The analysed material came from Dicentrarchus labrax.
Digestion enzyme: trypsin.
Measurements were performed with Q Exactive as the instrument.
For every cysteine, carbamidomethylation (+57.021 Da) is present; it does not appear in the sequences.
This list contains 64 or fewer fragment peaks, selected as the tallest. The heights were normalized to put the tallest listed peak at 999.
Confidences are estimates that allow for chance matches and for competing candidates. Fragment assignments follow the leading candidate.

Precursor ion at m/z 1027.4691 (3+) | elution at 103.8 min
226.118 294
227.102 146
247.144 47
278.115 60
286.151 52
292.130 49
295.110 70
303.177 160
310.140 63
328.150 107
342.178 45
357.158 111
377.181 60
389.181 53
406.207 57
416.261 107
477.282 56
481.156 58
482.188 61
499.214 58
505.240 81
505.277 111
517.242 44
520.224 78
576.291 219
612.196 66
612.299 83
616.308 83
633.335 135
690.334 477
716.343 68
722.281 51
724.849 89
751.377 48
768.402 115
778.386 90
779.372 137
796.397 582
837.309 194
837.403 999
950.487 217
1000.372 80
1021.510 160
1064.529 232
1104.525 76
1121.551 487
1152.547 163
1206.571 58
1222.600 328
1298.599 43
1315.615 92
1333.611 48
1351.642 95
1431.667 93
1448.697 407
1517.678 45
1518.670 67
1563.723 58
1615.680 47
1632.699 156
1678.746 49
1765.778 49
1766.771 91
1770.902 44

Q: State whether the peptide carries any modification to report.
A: No, none.

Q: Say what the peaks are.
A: 303.177: y2, 416.261: y3, 576.291: y4, 690.334: y5, 837.403: y6, 950.487: y7, 1064.529: y8, 1121.551: y9, 1222.600: y10, 1351.642: y11, 1448.697: y12, 724.849: y12^2+, 1563.723: y13, 1678.746: y14, 1765.778: y15, 406.207: b3, 505.277: b4, 633.335: b5, 796.397: b6, 1021.510: b8, 1152.547: b9, 1315.615: b10, 1517.678: b12, 1632.699: b13, 286.151: y2-17, 1104.525: y9-17, 1431.667: y12-17, 716.343: y12-17^2+, 389.181: b3-17, 616.308: b5-17, 778.386: b6-18, 779.372: b6-17, 1615.680: b13-17, 477.282: a4, 768.402: a6, 226.118: internal PQ, 227.102: internal PE, 278.115: internal YN, 292.130: internal QY, 295.110: internal MY, 310.140: internal PET-18, 328.150: internal PET, 342.178: internal NVQ, 357.158: internal PQM, 377.181: internal YNV, 481.156: internal YSDD, 499.214: internal PETGN, 505.240: internal YNVQ, 517.242: internal QYPQ, 520.224: internal YPQM, 612.299: internal PETGNI, 722.281: internal PQMYSD, 1518.670: b12 isotope, 1766.771: y15 isotope

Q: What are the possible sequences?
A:
- KYNVQYPQMYSDDPETGNIFNCIQR (high, 99%)

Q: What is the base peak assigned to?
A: The peak at m/z 837.403 belongs to y6, i.e. the last 6 residues (FNCIQR), charge 1+.

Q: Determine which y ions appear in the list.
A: y2, y3, y4, y5, y6, y7, y8, y9, y10, y11, y12, y13, y14 and y15.

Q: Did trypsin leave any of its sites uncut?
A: Yes, 1; the enzyme did not cut after K1.

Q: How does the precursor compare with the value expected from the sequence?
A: Theory gives m/z 1027.4674; the error is then +1.6 ppm.